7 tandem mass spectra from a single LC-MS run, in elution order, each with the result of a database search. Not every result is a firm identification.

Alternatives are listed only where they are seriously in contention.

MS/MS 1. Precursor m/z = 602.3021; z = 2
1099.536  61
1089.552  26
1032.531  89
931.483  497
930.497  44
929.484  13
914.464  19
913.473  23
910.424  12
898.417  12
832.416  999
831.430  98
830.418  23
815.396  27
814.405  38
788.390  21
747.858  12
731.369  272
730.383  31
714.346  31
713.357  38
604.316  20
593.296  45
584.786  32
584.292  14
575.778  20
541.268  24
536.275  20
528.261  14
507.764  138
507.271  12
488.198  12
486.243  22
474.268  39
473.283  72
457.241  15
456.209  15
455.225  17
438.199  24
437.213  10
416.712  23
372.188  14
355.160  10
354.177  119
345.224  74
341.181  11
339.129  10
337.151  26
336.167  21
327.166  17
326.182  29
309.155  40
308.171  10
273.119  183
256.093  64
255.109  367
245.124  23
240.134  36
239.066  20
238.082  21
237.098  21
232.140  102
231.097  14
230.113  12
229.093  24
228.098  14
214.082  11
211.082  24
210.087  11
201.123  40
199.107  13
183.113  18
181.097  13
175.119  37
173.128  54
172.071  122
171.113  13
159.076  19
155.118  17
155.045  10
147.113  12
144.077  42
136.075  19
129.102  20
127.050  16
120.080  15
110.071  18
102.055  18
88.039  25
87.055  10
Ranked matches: unassigned
Seems to contain ions of: NGTVTQEQLGR, 2+, precursor 601.81. Ions: b2 172.071, y1 175.119, y2 232.140, b3 273.119, y3 345.224, b4 372.188, y4 473.283, y6 730.383, y7 831.430, y8 930.497

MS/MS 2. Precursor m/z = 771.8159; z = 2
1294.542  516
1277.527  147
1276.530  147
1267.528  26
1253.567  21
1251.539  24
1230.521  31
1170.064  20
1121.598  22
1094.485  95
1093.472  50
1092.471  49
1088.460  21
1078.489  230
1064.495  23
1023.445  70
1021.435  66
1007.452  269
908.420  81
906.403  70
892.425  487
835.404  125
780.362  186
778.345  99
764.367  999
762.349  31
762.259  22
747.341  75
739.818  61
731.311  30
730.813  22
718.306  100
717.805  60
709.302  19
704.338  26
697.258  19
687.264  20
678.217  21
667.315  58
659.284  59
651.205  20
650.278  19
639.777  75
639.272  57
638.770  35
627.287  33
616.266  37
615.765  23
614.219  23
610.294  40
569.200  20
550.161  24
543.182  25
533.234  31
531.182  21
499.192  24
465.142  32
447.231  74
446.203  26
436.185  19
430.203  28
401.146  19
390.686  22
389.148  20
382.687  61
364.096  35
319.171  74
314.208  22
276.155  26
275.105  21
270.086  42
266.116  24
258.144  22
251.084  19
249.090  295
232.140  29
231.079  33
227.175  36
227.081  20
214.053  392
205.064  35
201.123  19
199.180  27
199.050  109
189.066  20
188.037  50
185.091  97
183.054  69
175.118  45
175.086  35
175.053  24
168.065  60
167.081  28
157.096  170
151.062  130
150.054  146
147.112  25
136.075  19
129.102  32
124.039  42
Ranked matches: none found

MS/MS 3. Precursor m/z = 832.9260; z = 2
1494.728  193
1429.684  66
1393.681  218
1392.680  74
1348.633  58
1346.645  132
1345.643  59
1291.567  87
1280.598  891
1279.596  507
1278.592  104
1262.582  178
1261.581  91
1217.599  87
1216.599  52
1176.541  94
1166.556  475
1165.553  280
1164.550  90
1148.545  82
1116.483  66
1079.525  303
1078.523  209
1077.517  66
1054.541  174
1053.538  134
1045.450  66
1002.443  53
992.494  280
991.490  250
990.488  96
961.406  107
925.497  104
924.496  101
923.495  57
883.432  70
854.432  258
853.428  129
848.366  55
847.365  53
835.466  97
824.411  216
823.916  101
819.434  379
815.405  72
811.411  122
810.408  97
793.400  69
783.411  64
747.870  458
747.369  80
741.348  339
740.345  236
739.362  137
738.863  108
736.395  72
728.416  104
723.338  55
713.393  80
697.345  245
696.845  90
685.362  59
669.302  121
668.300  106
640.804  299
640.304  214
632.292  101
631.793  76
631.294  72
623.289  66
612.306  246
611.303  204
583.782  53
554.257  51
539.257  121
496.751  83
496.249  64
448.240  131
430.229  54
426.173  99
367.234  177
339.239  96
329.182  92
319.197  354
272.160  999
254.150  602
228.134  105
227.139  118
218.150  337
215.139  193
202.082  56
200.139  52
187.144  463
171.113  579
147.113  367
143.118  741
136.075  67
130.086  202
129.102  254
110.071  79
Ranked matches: none found
Seems to contain ions of: GITINSSHIEYETAK, 2+, precursor 831.92. Ions: y1 147.113, b2 171.113, y2 218.150, b3 272.160, y3 319.197, y4 448.240, y5 611.303, y6 740.345, b8 810.408, y7 853.428, b9 923.495, y8 990.488, y9 1077.517, y10 1164.550, y11 1278.592

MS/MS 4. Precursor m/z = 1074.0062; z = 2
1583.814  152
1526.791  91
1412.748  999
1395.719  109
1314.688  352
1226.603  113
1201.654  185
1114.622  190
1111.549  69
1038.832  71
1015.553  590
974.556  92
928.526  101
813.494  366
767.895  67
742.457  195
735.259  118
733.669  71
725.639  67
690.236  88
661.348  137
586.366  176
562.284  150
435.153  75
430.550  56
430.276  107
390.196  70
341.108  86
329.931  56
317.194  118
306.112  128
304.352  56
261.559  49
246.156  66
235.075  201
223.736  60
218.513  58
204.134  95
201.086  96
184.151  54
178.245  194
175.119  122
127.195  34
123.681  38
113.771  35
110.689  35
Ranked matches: no peptide assigned

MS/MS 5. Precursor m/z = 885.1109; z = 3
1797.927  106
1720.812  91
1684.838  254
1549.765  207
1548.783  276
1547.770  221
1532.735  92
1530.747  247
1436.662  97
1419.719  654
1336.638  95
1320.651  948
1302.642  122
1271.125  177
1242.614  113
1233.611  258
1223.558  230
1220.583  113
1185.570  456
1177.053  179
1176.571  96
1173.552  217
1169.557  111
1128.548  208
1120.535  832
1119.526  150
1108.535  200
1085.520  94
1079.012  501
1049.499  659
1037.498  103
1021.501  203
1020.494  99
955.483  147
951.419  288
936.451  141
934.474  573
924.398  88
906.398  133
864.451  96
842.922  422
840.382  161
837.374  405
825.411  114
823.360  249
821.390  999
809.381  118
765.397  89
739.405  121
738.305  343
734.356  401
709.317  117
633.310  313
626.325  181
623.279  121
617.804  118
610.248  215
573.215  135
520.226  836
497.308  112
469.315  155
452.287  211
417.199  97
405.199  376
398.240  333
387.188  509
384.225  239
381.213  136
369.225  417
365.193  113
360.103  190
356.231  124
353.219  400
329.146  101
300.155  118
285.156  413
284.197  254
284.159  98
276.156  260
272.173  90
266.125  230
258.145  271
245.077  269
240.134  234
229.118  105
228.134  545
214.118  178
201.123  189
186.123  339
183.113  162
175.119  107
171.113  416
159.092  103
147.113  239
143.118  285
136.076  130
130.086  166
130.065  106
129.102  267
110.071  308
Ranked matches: unknown
Seems to contain ions of: WTDKVM(ox)ELM(ox)DTVDEWIQEPPR, 3+, precursor 884.08. Ions: y1 175.119, y2 272.173, y3 369.225, y5 626.325, y6 739.405, b7 906.398, y9 1169.557

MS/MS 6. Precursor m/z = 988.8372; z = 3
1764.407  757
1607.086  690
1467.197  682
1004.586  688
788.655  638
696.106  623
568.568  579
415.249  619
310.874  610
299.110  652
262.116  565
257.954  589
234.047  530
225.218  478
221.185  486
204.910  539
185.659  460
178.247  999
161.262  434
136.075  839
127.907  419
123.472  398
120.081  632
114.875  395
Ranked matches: unidentified

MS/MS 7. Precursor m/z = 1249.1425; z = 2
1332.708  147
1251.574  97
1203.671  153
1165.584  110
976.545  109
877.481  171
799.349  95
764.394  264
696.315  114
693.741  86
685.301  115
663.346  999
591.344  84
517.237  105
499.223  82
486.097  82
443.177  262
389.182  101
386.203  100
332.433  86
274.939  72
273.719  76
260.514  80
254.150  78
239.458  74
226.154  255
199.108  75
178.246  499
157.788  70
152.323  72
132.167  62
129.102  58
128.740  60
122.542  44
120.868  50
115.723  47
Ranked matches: no reliable match

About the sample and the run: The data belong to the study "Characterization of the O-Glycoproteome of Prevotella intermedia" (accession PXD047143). The sample was taken from Prevotella intermedia ATCC 25611 = DSM 20706. Conditions of this sample: strain: ATCC 25611. The peptides result from digestion with trypsin. Recorded on Orbitrap Fusion Lumos.